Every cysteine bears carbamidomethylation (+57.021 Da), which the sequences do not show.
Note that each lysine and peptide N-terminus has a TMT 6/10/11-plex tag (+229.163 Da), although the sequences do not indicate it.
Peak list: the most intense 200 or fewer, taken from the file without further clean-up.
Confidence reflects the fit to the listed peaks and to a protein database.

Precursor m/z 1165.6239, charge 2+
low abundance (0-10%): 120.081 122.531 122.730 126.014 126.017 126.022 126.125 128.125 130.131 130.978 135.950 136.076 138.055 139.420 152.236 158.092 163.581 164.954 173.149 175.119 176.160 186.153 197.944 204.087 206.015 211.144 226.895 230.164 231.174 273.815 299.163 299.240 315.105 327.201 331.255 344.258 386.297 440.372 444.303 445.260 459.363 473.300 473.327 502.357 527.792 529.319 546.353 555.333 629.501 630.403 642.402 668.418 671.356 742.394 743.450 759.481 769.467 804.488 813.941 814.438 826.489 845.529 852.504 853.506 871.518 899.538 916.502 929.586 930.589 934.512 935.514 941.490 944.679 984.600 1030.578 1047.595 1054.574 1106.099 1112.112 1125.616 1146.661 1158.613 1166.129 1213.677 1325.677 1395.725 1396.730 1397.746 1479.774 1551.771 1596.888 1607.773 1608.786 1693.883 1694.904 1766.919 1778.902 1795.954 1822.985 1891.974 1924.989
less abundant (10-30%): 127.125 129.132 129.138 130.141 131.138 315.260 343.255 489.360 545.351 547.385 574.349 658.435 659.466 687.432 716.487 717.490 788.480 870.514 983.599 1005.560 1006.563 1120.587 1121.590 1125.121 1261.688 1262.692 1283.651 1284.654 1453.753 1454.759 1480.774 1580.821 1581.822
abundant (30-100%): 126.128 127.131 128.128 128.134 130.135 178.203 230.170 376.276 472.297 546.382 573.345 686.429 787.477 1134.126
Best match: IETITM[Oxidation]IYDCEGLGLK 99%
Modifications: oxidation on M6; Calculated mass: 2329.2315 Da; Matched intensity: 67%; Bonds covered: 15 of 15; From protein: SEC14-like protein 2 (Sec14l2, Q99J08); Position in protein: 146-161; Taxon: Mus musculus; Neutral mass: 2329.233 Da; Order not fixed by the main ion series: none
Fragment ions: 126.125 reporter ion, 126.128 reporter ion, 127.125 reporter ion, 127.131 reporter ion, 128.125 reporter ion, 128.128 reporter ion, 128.134 reporter ion, 129.132 reporter ion, 129.138 reporter ion, 130.131 reporter ion, 130.135 reporter ion, 130.141 reporter ion, 131.138 reporter ion, 136.076 imm(Y), 230.170 tag ion, 231.174 tag ion M+1, 315.260 a1, 343.255 b1, 344.258 b1 M+1, 376.276 y1, 444.303 a2, 472.297 b2, 473.300 b2 M+1, 489.360 y2, 545.351 a3, 546.353 a3 M+1, 546.382 y3, 547.385 y3 M+1, 555.333 b3-18, 573.345 b3, 574.349 b3 M+1, 658.435 a4, 659.466 y4, 668.418 b4-18, 686.429 b4, 687.432 b4 M+1, 716.487 y5, 717.490 y5 M+1, 759.481 a5, 769.467 b5-18, 787.477 b5, 788.480 b5 M+1, 845.529 y6, 870.514 b6-64, 871.518 b6-64 M+1, 916.502 b6-18, 934.512 b6, 935.514 b6 M+1, 983.599 b7-64, 984.600 b7-64 M+1, 1005.560 y7, 1006.563 y7 M+1, 1047.595 b7, 1120.587 y8, 1121.590 y8 M+1, 1146.661 b8-64, 1261.688 b9-64, 1262.692 b9-64 M+1, 1283.651 y9, 1325.677 b9, 1396.730 y10, 1479.774 y11-64, 1580.821 y12-64

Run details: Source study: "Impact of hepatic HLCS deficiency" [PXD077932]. Source organism: Mus musculus. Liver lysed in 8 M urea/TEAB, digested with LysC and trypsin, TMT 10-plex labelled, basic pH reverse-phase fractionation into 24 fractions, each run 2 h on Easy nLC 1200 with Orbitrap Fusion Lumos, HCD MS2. Conditions of this sample: run type: fraction series; material: liver; genotype: Hlcs floxed; time: 24 h fasted; tmt mix: eGFP-injected control and iCre-injected Hlcs liver knockout; fraction: 9. The peptides result from digestion with trypsin. Instrument used: Orbitrap Fusion Lumos. Fragmentation used: HCD.